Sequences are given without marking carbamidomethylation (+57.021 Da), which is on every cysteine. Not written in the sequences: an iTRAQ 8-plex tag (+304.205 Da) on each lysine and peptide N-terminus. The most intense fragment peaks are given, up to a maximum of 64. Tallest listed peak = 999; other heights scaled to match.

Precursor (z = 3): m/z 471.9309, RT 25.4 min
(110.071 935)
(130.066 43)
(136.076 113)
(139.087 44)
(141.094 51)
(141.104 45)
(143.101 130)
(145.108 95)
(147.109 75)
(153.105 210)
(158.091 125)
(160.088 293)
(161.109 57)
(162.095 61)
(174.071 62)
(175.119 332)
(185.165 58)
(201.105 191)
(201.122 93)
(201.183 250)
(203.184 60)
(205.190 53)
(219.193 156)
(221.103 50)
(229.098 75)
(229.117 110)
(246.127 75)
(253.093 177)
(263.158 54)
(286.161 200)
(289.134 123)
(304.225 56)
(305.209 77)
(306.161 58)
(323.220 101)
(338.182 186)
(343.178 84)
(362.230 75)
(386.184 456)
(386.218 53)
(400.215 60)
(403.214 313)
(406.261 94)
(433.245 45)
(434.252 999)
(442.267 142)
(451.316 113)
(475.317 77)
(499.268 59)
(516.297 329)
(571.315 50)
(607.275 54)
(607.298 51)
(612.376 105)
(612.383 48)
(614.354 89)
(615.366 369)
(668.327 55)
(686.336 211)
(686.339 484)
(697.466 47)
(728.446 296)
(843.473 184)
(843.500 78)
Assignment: EHDLVLPMR (99%)
Mods: only the fixed ones; Chemical formula: C55[13C]7H104N17[15N]O17S; Theoretical neutral mass: 1412.7753 Da; Intensity explained: 62%; Bonds covered: 8 of 8; Stretches of unproven order: none
Ions assigned:
(110.071 935) [immonium H]
(130.066 43) [?]
(136.076 113) [?]
(139.087 44) [?]
(141.094 51) [?]
(141.104 45) [?]
(143.101 130) [?]
(145.108 95) [?]
(147.109 75) [?]
(153.105 210) [?]
(158.091 125) [y1-NH3]
(160.088 293) [?]
(161.109 57) [?]
(162.095 61) [?]
(174.071 62) [?]
(175.119 332) [y1]
(185.165 58) [?]
(201.105 191) [internal-PM-CO]
(201.122 93) [internal-DL-CO]
(201.183 250) [?]
(203.184 60) [?]
(205.190 53) [?]
(219.193 156) [?]
(221.103 50) [?]
(229.098 75) [internal-PM]
(229.117 110) [internal-DL]
(246.127 75) [?]
(253.093 177) [internal-HD]
(263.158 54) [?]
(286.161 200) [b2^2+]
(289.134 123) [y2-NH3]
(304.225 56) [?]
(305.209 77) [?]
(306.161 58) [y2]
(323.220 101) [?]
(338.182 186) [?]
(343.178 84) [?]
(362.230 75) [?]
(386.184 456) [y3-NH3]
(386.218 53) [?]
(400.215 60) [b4^2+]
(403.214 313) [y3]
(406.261 94) [a1]
(433.245 45) [?]
(434.252 999) [b1]
(442.267 142) [?]
(451.316 113) [?]
(475.317 77) [?]
(499.268 59) [y4-NH3]
(516.297 329) [y4]
(571.315 50) [b2]
(607.275 54) [?]
(607.298 51) [?]
(612.376 105) [?]
(612.383 48) [?]
(614.354 89) [?]
(615.366 369) [y5]
(668.327 55) [b3-H2O]
(686.336 211) [?]
(686.339 484) [b3]
(697.466 47) [?]
(728.446 296) [y6]
(843.473 184) [y7]
(843.500 78) [?]

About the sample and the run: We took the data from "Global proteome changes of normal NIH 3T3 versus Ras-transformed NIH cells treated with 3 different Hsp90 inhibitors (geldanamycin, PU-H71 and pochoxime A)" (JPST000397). Sampled organism(s): Mus musculus. The sample: material: cultured fibroblast cells; time: 24 h treatment; medium: DMEM with 10% fetal bovine serum; mixed in run: normal NIH-3T3 and Ras-transformed NIH-3T3 cells treated with vehicle (DMSO), geldanamycin, PU-H71 or pochoxime A. Digested with trypsin. Mass spectrometer: TripleTOF 5600.